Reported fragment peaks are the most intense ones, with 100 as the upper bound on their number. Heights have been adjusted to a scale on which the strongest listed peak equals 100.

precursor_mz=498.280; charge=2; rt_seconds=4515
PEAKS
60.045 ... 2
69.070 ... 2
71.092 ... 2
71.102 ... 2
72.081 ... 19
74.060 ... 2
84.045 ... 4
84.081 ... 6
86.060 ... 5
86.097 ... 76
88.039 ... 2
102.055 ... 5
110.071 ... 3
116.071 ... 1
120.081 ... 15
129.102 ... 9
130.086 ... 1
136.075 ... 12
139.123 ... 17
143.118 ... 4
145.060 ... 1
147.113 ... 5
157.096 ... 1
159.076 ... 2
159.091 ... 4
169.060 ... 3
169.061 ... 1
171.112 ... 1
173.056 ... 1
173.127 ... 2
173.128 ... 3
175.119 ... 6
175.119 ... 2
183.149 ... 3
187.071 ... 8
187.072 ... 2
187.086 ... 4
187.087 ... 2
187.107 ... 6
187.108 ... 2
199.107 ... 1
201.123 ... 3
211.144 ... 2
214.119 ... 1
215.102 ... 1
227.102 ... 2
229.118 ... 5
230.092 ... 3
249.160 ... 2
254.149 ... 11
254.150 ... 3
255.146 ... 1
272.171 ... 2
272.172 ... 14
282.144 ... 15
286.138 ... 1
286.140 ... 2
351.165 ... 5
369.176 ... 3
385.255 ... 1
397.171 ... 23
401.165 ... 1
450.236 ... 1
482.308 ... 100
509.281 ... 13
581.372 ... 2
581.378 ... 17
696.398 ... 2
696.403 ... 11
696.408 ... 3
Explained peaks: y1 = 175.119 | y2 = 272.172 | y3 = 385.255 | y4 = 482.308 | y5 = 581.378 | y6 = 696.403 | b2 = 187.072 | y2-17 = 255.146 | b2-18 = 169.061 | b3-18 = 282.144 | b4-18 = 397.171 | a1 = 102.055 | a2 = 159.076 | GI-28 internal = 143.118 | GI internal = 171.112 | PI-28 internal = 183.149 | DV-28 internal = 187.108 | ID-28 internal = 201.123 | PI internal = 211.144 | DV internal = 215.102 | ID internal = 229.118 | GID internal = 286.140 | immonium V = 72.081 | immonium E-18 = 84.045 | immonium L/I = 86.097 | immonium D = 88.039
Sequence: EGIDVPIPR
Chance of being right: 99%
Backbone bonds with an ion: 7 of 8
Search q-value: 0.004
Observed mass: 994.545 Da
Residues the ladder does not order: E1-G2

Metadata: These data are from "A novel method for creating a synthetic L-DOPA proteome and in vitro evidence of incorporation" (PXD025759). Organism of origin: Homo sapiens. The sample: strain: SH-SY5Y; material: cell lysate tryptic digest (pooled, untreated cells); treatment: tyrosinase conversion; dose: tyrosinase:peptide 2:1. Protease: trypsin. Measured on Q Exactive.